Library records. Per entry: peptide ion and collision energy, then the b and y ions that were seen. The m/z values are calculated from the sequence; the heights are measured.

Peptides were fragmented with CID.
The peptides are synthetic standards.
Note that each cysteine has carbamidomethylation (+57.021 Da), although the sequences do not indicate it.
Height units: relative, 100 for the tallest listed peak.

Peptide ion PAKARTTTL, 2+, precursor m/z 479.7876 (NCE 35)
169.097   20 <b2>
233.150   10 <y2>
297.192   11 <b3>
313.193   1 <b6^2+>
334.197   1 <y3>
363.716   13 <b7^2+>
368.229   14 <b4>
395.743   76 <y7^2+>
414.240   97 <b8^2+>
431.261   66 <y8^2+>
435.245   10 <y4>
524.330   10 <b5>
591.346   26 <y5>
625.378   6 <b6>
662.383   100 <y6>
726.426   11 <b7>
790.478   82 <y7>
827.473   2 <b8>
861.515   24 <y8>

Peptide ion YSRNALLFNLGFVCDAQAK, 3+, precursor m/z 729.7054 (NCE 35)
218.150   3 <y2>
261.127   1 <b4^2+>
346.208   8 <y3>
396.189   16 <y7^2+>
417.246   8 <y4>
469.724   16 <y8^2+>
483.264   4 <b8^2+>
498.234   6 <y9^2+>
532.273   15 <y5>
540.285   19 <b9^2+>
554.776   16 <y10^2+>
592.284   2 <b5>
596.827   83 <b10^2+>
611.798   12 <y11^2+>
625.338   35 <b11^2+>
685.332   22 <y12^2+>
692.303   88 <y6>
698.872   41 <b12^2+>
705.368   8 <b6>
748.406   26 <b13^2+>
791.372   62 <y7>
798.416   1 <y14^2+>
818.452   14 <b7>
828.422   10 <b14^2+>
833.935   4 <y15^2+>
885.935   11 <b15^2+>
890.956   1 <y16^2+>
921.454   18 <b16^2+>
938.440   32 <y8>
965.520   9 <b8>
969.007   3 <y17^2+>
985.483   37 <b17^2+>
995.461   100 <y9>
1012.523   9 <y18^2+>
1021.002   23 <b18^2+>
1079.563   8 <b9>
1108.546   7 <y10>
1192.647   6 <b10>
1222.589   6 <y11>
1249.669   7 <b11>
1396.737   4 <b12>

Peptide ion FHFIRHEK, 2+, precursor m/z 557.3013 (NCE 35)
276.155   8 <y2>
285.135   86 <b2>
351.198   2 <b5^2+>
413.214   10 <y3>
415.238   6 <y6^2+>
419.727   14 <b6^2+>
432.203   36 <b3>
483.767   68 <y7^2+>
545.287   42 <b4>
569.315   18 <y4>
682.399   24 <y5>
701.388   24 <b5>
829.468   100 <y6>
838.447   12 <b6>
967.490   12 <b7>

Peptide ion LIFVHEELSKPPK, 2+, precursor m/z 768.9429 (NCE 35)
227.175   6 <b2>
244.166   9 <y2>
341.218   100 <y3>
374.244   18 <b3>
469.313   15 <y4>
473.312   3 <b4>
532.790   24 <y9^2+>
556.345   15 <y5>
582.325   30 <y10^2+>
610.371   24 <b5>
647.364   12 <b11^2+>
655.859   100 <y11^2+>
669.429   21 <y6>
695.890   9 <b12^2+>
712.401   12 <y12^2+>
739.414   33 <b6>
798.472   21 <y7>
868.456   24 <b7>
927.515   42 <y8>
981.540   30 <b8>
1064.573   70 <y9>
1068.572   30 <b9>
1163.642   15 <y10>
1196.667   94 <b10>
1293.720   6 <b11>
1310.710   15 <y11>